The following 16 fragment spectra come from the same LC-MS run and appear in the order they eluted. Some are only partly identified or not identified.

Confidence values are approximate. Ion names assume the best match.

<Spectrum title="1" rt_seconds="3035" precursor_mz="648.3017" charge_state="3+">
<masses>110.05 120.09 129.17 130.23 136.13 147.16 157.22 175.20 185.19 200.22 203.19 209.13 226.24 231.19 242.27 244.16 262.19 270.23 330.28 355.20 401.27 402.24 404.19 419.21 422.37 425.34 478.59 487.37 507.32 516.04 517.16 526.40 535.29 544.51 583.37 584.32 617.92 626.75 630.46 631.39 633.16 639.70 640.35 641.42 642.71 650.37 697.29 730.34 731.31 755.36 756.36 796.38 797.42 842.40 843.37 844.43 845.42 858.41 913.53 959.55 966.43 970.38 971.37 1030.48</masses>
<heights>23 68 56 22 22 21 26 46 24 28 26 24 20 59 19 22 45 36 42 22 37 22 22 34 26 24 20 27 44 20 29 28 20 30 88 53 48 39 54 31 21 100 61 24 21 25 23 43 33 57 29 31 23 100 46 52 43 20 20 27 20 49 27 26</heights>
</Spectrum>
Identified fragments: 842.40 y7 | 583.37 b5 | 120.09 F immonium | 640.35 y5 | 755.36 y6 | 129.17 a1 | 844.43 b7 | 970.38 y9 | 843.37 y7+i | 175.20 y1 | 262.19 y2 | 730.34 b6 | 270.23 b2 | 756.36 y6+i | 526.40 y4 | 487.37 b8²⁺ | 971.37 y9+i | 1030.48 b9 | 157.22 y1-H2O | 425.34 y3 | 641.42 y5+i | 244.16 y2-H2O | 136.13 Y immonium | 516.04 b9²⁺ | 913.53 y8 | 242.27 a2
Call: RLPTDFNEGASN(+0.98)NTYSR (75%); alternatively RLPTDFNEGASNN(+0.98)TYSR (15%)
These differ only in where the modification sits.

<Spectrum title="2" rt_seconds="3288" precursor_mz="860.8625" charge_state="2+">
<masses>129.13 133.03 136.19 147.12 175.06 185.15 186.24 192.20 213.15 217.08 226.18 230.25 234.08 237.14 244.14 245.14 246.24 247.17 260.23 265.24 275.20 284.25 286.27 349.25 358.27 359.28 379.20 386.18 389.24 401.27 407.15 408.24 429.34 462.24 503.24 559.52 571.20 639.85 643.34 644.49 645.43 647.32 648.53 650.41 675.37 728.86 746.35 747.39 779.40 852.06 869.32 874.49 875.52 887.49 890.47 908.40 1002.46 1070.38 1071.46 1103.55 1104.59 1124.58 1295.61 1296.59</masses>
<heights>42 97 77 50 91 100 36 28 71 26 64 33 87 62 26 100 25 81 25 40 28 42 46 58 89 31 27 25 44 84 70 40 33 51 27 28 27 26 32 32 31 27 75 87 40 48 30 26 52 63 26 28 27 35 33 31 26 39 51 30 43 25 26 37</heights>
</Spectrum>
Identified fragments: 650.41 y6 | 234.08 y2 | 247.17 b2-H2O | 407.15 b3-H2O | 852.06 p-H2O²⁺ | 237.14 a2 | 349.25 y3 | 779.40 y7 | 462.24 y4 | 1071.46 y9 | 147.12 y1 | 728.86 y12²⁺ | 129.13 y1-H2O | 265.24 b2 | 1296.59 y11 | 908.40 y8 | 639.85 y11-H2O²⁺ | 217.08 y2-NH3
Call: YTC(+57.02)PQYQ(+0.98)EGMLDSK (60%); alternatively YTC(+57.02)PQ(+0.98)YQEGMLDSK (35%)
These differ only in where the modification sits.

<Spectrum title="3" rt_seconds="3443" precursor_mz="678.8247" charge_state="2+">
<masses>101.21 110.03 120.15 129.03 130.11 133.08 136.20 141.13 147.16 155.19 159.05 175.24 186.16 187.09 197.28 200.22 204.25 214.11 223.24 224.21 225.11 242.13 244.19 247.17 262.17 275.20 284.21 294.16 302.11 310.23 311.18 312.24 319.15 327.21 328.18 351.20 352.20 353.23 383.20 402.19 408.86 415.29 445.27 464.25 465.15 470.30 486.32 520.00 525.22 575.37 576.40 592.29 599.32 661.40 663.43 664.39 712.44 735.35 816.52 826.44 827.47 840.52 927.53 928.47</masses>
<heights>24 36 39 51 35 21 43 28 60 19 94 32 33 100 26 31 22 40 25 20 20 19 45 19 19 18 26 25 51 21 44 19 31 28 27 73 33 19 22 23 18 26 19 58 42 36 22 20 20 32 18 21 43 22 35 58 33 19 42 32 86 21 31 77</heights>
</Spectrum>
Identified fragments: 187.09 b2 | 159.05 a2 | 351.20 y3 | 147.16 y1 | 464.25 y4 | 302.11 b3 | 136.20 Y immonium | 120.15 F immonium | 663.43 y6 | 826.44 y7 | 927.53 y8 | 294.16 y2 | 402.19 a4 | 592.29 y5
Call: N(+0.98)ADQTYAQIGFK (98%)
Mass error: -0.7 ppm | Intensity explained: 31%

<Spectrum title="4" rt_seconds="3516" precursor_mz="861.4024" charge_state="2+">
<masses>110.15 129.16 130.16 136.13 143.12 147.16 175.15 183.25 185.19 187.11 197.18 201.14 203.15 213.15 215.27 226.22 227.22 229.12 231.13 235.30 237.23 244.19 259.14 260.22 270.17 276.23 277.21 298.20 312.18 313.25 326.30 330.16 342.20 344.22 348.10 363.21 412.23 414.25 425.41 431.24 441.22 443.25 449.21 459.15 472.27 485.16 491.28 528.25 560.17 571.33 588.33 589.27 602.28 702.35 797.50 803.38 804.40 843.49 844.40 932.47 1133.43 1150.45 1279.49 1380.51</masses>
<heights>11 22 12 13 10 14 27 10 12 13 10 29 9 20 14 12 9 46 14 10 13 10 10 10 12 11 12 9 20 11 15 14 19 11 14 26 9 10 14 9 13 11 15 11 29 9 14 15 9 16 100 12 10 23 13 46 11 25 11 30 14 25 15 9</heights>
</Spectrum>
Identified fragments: 588.33 y5 | 803.38 y7 | 229.12 b2 | 932.47 y8 | 201.14 a2 | 175.15 y1 | 363.21 y3 | 1150.45 y9 | 702.35 y6 | 342.20 b3 | 571.33 y5-NH3 | 1279.49 y10 | 491.28 y4 | 589.27 y5+i | 443.25 b4 | 804.40 y7+i | 276.23 y2 | 259.14 y2-NH3 | 1380.51 y11
Call: IDLTEW(+31.99)ETNPQSTR (90%)
Mass error: -0.1 ppm | Intensity explained: 45%

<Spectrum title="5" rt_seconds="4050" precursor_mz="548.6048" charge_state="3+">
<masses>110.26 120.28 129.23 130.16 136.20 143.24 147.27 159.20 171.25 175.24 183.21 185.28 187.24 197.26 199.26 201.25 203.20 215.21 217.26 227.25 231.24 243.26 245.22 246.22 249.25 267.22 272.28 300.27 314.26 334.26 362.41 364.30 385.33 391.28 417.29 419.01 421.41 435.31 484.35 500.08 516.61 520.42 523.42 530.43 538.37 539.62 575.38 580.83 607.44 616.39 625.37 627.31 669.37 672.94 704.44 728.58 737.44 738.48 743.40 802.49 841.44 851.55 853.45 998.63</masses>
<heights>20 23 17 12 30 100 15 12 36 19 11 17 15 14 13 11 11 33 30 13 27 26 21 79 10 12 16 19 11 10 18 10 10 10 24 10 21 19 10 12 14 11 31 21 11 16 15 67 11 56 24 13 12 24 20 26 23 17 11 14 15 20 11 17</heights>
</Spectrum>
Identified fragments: 143.24 a2 | 246.22 y2 | 580.83 y10²⁺ | 616.39 y11²⁺ | 171.25 b2 | 523.42 y9²⁺ | 672.94 y12²⁺ | 737.44 y13²⁺ | 120.28 F immonium | 421.41 y7²⁺ | 110.26 H immonium | 704.44 y6 | 175.24 y1 | 300.27 b3 | 272.28 a3 | 575.38 y5 | 841.44 y7 | 484.35 b5
Call: GIELAN(+0.98)GFHELTDAR (90%)
Mass error: -1.5 ppm | Intensity explained: 45%

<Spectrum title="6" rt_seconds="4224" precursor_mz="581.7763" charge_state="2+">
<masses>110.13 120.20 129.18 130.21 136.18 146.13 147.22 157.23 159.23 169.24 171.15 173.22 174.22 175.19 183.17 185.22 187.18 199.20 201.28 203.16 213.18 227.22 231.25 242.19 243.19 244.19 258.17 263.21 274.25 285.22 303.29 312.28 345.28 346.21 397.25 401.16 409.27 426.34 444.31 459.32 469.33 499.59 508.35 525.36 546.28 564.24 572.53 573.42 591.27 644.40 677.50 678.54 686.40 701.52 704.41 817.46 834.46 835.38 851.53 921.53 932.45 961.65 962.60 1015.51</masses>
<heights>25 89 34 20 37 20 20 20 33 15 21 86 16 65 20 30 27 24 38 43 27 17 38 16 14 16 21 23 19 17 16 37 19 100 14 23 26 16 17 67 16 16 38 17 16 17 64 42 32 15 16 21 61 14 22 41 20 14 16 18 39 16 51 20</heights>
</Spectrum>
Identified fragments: 346.21 b3 | 120.20 F immonium | 459.32 y3 | 175.19 y1 | 572.53 y4 | 686.40 y5 | 203.16 a2 | 817.46 y6 | 932.45 y7 | 231.25 b2 | 312.28 y2 | 591.27 b5 | 213.18 b2-H2O | 409.27 y6²⁺ | 110.13 H immonium | 704.41 b6 | 157.23 y1-H2O | 146.13 a1 | 834.46 b7-NH3 | 851.53 b7
Call: (+26.02)-FGDMNIFHR (30%)

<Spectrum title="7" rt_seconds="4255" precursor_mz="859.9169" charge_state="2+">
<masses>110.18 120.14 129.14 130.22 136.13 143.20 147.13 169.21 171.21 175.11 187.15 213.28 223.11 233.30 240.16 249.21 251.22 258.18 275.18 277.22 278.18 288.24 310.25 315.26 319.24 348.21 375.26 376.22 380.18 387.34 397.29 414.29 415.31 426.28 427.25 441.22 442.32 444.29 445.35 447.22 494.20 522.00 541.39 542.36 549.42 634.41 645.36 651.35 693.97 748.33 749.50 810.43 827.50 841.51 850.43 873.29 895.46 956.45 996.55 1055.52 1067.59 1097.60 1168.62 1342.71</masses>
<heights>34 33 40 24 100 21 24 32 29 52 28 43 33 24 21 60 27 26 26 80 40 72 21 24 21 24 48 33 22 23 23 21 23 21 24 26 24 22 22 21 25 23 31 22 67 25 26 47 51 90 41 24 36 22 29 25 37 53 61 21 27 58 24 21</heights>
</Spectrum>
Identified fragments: 136.13 Y immonium | 277.22 b2 | 249.21 a2 | 956.45 y8 | 175.11 y1 | 850.43 p-H2O²⁺ | 645.36 b6-H2O | 348.21 a3 | 1342.71 y12 | 1055.52 y9 | 447.22 b4
Call: LYVATDVSYETATER at M+1 (75%)

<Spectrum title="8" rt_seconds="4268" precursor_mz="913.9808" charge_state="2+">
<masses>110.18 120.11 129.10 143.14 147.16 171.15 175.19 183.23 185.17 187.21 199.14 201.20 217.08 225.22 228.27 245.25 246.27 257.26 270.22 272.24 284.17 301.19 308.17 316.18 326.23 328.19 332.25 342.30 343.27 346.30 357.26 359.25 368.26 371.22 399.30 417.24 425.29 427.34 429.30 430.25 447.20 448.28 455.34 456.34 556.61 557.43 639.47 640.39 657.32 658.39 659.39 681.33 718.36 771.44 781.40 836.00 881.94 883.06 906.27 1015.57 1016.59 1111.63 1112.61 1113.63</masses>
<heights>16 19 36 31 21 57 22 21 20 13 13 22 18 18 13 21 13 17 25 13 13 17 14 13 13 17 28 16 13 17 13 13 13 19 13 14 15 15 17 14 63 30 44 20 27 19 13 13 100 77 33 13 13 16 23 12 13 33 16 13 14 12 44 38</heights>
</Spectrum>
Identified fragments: 657.32 y6 | 447.20 y4 | 171.15 b2 | 129.10 y1-H2O | 143.14 a2 | 332.25 y3 | 556.61 y10²⁺ | 270.22 b3 | 147.16 y1 | 120.11 F immonium | 371.22 b4 | 429.30 y4-H2O | 257.26 y2-H2O | 639.47 y6-H2O | 1111.63 y10
Call: AVVTTDEPPFIPIN(+0.98)GQK (95%)
Mass error: +0.5 ppm | Intensity explained: 34%

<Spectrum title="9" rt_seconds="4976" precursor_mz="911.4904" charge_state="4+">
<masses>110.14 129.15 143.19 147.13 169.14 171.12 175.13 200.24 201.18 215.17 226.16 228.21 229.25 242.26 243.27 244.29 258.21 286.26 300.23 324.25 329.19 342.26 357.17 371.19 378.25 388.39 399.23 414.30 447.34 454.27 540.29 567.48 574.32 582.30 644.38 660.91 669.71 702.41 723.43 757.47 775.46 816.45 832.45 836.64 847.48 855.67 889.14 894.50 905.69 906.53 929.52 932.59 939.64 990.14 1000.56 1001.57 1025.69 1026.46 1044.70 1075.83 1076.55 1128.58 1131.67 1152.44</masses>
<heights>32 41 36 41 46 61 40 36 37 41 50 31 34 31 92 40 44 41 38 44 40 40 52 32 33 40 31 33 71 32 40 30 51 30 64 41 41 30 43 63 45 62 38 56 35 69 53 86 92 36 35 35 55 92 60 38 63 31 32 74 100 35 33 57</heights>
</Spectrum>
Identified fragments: 816.45 y8 | 171.12 b2 | 1000.56 y10 | 889.14 b18²⁺ | 357.17 b4 | 574.32 y6 | 129.15 y1-H2O | 147.13 y1 | 540.29 b11²⁺ | 388.39 y4 | 832.45 b17²⁺ | 1001.57 y10+i | 143.19 a2 | 200.24 a3 | 929.52 y9 | 1128.58 y11 | 110.14 H immonium | 228.21 b3 | 702.41 y7
Call: VAGEALSRPVVSDGIVLIHTSN(+0.98)GQLQALNQADGAIK (70%); alternatively VAGEALSRPVVSDGIVLIHTSNGQ(+0.98)LQALNQADGAIK (5%)
These differ only in where the modification sits.

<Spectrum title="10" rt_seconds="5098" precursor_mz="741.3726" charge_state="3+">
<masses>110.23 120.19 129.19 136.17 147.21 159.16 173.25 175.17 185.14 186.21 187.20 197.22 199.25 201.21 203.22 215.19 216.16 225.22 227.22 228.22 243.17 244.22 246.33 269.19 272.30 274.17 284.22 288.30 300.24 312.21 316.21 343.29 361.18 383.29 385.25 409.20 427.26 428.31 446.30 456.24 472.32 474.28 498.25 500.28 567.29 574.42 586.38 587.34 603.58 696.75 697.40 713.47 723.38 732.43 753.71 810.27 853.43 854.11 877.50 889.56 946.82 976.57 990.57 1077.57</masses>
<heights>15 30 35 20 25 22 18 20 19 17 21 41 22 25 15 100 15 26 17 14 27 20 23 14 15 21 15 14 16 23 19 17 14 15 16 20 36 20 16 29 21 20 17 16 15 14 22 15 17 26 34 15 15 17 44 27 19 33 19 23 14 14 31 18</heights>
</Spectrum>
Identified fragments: 215.19 a2 | 753.71 y12²⁺ | 427.26 b4-H2O | 129.19 y1-H2O | 120.19 F immonium | 810.27 y13²⁺ | 243.17 b2 | 696.75 y11²⁺ or b12²⁺ | 225.22 b2-H2O | 147.21 y1 | 246.33 y2 | 312.21 b3-H2O | 159.16 W immonium | 586.38 y5 | 472.32 y4 | 853.43 y14²⁺ | 1077.57 y9 | 498.25 b5-H2O | 946.82 y16²⁺ | 976.57 y8
Call: ELSDASLIWETFKDNPEVK at M+1 (99%)
Intensity explained: 40%

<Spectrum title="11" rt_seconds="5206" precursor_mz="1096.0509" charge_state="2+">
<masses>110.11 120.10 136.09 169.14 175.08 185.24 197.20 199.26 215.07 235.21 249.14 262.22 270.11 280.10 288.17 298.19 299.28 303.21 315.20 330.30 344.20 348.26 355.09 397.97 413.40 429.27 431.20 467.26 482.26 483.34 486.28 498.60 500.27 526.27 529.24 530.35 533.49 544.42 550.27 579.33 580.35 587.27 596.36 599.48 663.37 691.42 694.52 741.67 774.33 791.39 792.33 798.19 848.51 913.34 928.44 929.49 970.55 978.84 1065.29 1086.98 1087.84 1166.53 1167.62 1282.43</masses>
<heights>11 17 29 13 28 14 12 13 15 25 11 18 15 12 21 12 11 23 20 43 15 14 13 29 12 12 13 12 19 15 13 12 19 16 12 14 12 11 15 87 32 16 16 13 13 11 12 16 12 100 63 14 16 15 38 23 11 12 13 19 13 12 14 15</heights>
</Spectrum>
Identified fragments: 791.39 y7 | 579.33 y5 | 792.33 y7+i | 330.30 b3-H2O | 928.44 y8 | 580.35 y5+i | 175.08 y1 | 235.21 b2 | 929.49 y8+i | 262.22 y2 | 848.51 y15²⁺ | 596.36 b5 | 798.19 y14²⁺ | 348.26 b3 | 533.49 y9²⁺ | 1166.53 y10 | 774.33 y7-NH3 | 467.26 a4 | 110.11 H immonium | 691.42 b6-H2O
Call: FSLFTLTVDTHHPDGFISR at M+1 (99%)
Intensity explained: 47%

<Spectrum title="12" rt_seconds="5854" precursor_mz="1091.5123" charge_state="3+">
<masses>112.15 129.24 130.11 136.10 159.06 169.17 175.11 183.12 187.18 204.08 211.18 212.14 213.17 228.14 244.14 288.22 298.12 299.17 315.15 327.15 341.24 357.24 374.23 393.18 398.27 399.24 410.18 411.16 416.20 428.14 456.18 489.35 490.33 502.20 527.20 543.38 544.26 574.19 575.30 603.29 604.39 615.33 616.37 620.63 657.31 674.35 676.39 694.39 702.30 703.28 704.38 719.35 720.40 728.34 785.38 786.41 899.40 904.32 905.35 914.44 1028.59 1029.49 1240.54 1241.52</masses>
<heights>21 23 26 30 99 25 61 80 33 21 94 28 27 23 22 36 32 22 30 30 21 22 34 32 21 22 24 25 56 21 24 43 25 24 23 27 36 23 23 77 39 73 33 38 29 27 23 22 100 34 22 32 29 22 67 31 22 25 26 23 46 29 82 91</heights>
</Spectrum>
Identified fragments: 702.30 b6 | 159.06 W immonium | 211.18 b2 | 1240.54 y11 | 183.12 a2 | 603.29 b5 | 615.33 y5 | 785.38 y7 | 175.11 y1 | 416.20 y3 | 1028.59 y9 | 489.35 b4 | 604.39 b5+i | 544.26 y4 | 288.22 y2 | 703.28 b6+i | 374.23 b3 | 616.37 y5+i | 393.18 y7²⁺ | 786.41 y7+i | 136.10 Y immonium | 1029.49 y9+i | 674.35 a6 | 904.32 b8 | 914.44 y8 or y16²⁺ | 527.20 y4-NH3 | 399.24 y3-NH3 | 728.34 y6 | 398.27 y3-H2O | 112.15 a1
Call: (+26.02)-LAYDNVSDWLENNGTWQPDNEGIAQQIR (90%)
Mass error: -0.6 ppm | Intensity explained: 60%

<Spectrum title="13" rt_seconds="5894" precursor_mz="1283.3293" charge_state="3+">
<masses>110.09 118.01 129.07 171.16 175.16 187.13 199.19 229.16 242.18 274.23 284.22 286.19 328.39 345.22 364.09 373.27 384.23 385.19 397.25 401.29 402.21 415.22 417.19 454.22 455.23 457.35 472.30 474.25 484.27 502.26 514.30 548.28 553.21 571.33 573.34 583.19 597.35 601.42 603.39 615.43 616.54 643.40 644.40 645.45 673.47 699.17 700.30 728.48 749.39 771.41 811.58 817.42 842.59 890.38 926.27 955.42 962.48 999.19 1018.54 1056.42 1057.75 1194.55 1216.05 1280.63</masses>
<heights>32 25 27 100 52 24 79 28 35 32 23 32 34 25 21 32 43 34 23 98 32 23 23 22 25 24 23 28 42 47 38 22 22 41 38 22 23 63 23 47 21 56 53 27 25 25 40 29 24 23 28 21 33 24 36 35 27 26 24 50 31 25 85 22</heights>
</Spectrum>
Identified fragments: 171.16 a2 | 401.29 y3 | 1216.05 y21²⁺ | 199.19 b2 | 601.42 b6 | 175.16 y1 | 1056.42 y9 | 615.43 y5 | 700.30 b7 or b19³⁺ | 514.30 y4 | 955.42 y8 | 328.39 b3 | 842.59 y7 | 110.09 H immonium | 402.21 y3+i | 728.48 y6 | 962.48 b9 | 999.19 b18²⁺ or y17²⁺ | 890.38 b16²⁺ | 472.30 b5 | 397.25 b4-H2O | 415.22 b4 | 597.35 y5-H2O or y10²⁺ | 583.19 b6-H2O | 454.22 b5-H2O | 1280.63 y11 | 616.54 y5+i
Call: VVESGEVFDVFAHPQHAFTQQLVSHTLNLTLPER at M+2 (90%); alternatively VVESGEVFDVFAHPQ(+0.98)HAFTQQLVSHTLNLTLPER at M+1 (5%)
Deamidation and a 13C precursor both add about 1 Da.
Intensity explained: 50%

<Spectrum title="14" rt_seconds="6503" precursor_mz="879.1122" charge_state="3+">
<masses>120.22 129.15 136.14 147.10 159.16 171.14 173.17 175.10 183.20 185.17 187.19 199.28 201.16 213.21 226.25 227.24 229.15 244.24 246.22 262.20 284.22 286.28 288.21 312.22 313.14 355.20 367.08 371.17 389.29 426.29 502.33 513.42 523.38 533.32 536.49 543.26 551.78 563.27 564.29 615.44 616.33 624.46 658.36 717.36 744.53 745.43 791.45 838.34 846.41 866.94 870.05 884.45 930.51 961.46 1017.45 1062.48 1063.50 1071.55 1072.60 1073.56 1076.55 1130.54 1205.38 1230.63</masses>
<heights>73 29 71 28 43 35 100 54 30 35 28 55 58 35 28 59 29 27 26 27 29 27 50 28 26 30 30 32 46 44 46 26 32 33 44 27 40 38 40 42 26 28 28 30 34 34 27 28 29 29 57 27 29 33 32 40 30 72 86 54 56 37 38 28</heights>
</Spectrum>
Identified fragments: 173.17 a2 | 136.14 Y immonium | 201.16 b2 | 1076.55 y9 | 175.10 y1 | 288.21 y2 or b3 | 389.29 y3 | 502.33 y4 | 615.44 y5 | 1130.54 b10 | 744.53 y6 | 961.46 y8 | 1017.45 b9 | 1230.63 b22²⁺ | 244.24 b5²⁺
Call: SLSAQYEHTIVVTEN(+0.98)GC(+57.02)EILTLR at M+1 (80%); alternatively SLSAQYEHTIVVTENGC(+57.02)EILTLR at M+2 (10%)
Deamidation and a 13C precursor both add about 1 Da.

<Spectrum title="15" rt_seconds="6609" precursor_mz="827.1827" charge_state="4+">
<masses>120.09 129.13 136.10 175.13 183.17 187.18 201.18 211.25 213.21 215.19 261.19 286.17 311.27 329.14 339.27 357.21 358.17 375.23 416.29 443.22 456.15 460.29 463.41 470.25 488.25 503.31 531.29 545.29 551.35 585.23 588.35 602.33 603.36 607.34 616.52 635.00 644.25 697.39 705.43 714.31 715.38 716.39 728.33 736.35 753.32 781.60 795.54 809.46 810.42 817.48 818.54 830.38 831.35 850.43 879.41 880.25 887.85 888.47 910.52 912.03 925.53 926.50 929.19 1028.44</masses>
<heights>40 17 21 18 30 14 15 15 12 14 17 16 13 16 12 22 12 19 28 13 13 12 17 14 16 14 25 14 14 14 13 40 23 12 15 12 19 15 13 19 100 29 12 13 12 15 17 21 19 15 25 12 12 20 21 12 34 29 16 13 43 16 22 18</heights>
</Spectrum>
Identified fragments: 715.38 y6 | 925.53 y8 | 602.33 y5 | 120.09 F immonium | 887.85 y16²⁺ | 716.39 y6+i | 416.29 y3 | 531.29 y4 | 644.25 b7 | 1028.44 b11 | 175.13 y1 | 463.41 y8²⁺ | 286.17 y2-NH3 | 926.50 y8+i | 488.25 b5 | 697.39 y6-H2O or b8-H2O | 545.29 b6 | 830.38 b9
Call: N(+0.98)GSDLGVADVVFAGVEPPKLDANNPIIADLQR (98%)
Mass error: +2.3 ppm | Intensity explained: 40%

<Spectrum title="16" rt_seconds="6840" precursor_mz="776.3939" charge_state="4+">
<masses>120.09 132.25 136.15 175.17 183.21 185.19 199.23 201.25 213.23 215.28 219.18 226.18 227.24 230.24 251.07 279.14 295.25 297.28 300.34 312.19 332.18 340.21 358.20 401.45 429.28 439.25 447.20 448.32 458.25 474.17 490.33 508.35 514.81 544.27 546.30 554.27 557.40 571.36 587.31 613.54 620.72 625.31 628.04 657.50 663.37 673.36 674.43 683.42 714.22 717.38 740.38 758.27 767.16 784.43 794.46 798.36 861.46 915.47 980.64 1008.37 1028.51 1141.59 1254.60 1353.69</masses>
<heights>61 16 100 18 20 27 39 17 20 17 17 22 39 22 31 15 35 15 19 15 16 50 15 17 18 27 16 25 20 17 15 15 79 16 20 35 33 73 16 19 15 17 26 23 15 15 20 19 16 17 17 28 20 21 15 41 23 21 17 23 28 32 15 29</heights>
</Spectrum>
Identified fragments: 136.15 Y immonium | 514.81 b9²⁺ | 571.36 b10²⁺ | 120.09 F immonium | 199.23 a2 | 227.24 b2 | 295.25 y2 | 1141.59 b10 | 1353.69 b12 | 1028.51 b9 | 628.04 b11²⁺ | 784.43 b7 | 132.25 y1 | 1254.60 b11 or b23²⁺
Call: ILAAYHDPM(+15.99)LLVPGANVDEDPLFAIDYI at M+1 (90%)
Intensity explained: 37%

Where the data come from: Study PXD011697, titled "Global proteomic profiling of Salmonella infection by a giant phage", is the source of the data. Sample from Salmonella phage SPN3US. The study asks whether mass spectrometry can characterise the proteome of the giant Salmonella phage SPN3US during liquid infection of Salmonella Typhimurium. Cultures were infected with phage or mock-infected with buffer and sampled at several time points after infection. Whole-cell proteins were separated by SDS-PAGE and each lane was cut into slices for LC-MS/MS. The peptides result from digestion with trypsin. Data were collected on Orbitrap Fusion Lumos. Low-resolution MS/MS; allow 0.5 m/z on fragment masses.